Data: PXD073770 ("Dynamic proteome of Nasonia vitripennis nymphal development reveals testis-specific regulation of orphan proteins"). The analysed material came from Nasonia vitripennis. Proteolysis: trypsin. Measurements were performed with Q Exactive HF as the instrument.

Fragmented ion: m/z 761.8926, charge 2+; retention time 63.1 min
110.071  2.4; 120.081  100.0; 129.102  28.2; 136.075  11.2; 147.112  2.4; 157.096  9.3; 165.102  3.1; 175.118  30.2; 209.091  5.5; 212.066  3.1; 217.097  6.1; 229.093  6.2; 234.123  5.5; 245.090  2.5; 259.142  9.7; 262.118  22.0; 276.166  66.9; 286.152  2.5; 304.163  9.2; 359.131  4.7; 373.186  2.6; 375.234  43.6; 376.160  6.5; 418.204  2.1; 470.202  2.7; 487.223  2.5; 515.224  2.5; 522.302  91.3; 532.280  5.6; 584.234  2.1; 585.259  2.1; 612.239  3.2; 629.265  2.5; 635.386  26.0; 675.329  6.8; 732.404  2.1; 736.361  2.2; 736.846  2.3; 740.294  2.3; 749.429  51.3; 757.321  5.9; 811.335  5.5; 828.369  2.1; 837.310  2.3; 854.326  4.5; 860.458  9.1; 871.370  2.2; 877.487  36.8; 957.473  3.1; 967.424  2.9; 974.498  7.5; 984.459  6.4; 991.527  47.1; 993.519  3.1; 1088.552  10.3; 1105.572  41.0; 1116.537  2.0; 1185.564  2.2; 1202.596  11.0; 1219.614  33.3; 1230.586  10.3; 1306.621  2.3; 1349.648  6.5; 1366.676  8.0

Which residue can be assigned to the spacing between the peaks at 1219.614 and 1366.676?
Delta = 147.062; match: phenylalanine (F) (residue mass 147.068).

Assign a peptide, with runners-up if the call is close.
GVFNNNQNIFVTR
Assignment confidence: 99%
Also possible: none

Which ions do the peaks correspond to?
120.08 -> immonium F, 129.10 -> a2, 157.10 -> b2, 175.12 -> y1, 229.09 -> internal NN, 234.12 -> internal FN-CO, 259.14 -> y2-NH3, 262.12 -> internal FN, 276.17 -> y2, 286.15 -> b3-H2O, 304.16 -> b3, 375.23 -> y3, 376.16 -> internal FNN, 418.20 -> b4, 515.22 -> b5-NH3, 522.30 -> y4, 629.27 -> b6-NH3, 635.39 -> y5, 675.33 -> y11-NH3^2, 732.40 -> y6-NH3, 749.43 -> y6, 757.32 -> b7-NH3, 860.46 -> y7-NH3, 871.37 -> b8-NH3, 877.49 -> y7, 974.50 -> y8-NH3, 984.46 -> b9-NH3, 991.53 -> y8, 1088.55 -> y9-NH3, 1105.57 -> y9, 1202.60 -> y10-NH3, 1219.61 -> y10, 1230.59 -> b11-NH3, 1349.65 -> y11-NH3, 1366.68 -> y11

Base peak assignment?
Peak m/z 120.081 -> immonium F: the immonium ion of phenylalanine.